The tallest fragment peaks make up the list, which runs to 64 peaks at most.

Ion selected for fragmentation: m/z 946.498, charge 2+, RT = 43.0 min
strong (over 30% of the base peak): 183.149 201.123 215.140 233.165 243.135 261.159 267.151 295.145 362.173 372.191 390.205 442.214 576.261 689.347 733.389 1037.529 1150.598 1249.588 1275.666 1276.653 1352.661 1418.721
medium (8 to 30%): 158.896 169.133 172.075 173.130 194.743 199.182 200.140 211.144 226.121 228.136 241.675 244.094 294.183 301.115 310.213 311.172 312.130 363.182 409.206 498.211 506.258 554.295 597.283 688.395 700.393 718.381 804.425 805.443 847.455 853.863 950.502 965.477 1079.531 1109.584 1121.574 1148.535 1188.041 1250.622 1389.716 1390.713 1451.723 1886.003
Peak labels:
- 215.140: a2
- 243.135: b2
- 261.159: y2
- 311.172: internal NPV
- 372.191: b3-18
- 390.205: b3
- 576.261: y5
- 689.347: y6
- 965.477: y8
- 1079.531: y9
- 1275.666: y11
- 1389.716: y12
- 1390.713: y12 iso1
Candidate sequences:
#1 EIFLNPVNYIIGEENK, probability 99%
Mods: none
Calculated monoisotopic mass: 1890.9727 Da
Matched intensity: 30%
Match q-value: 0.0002
Neutral mass: 1890.981 Da
Order not fixed by the main ion series: E1-I2, P6-V7, Y9-I10, G12-E14, N15-K16

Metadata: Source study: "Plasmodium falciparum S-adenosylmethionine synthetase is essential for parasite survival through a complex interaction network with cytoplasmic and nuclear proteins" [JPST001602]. Experimental condition: organism: Plasmodium falciparum; strain: NF54; extract: streptavidin pull-down of biotinylated proteins; method: nanoLC-MS/MS Orbitrap Exploris 480 DDA positive mode. The peptides result from digestion with trypsin. The fragments were produced by HCD.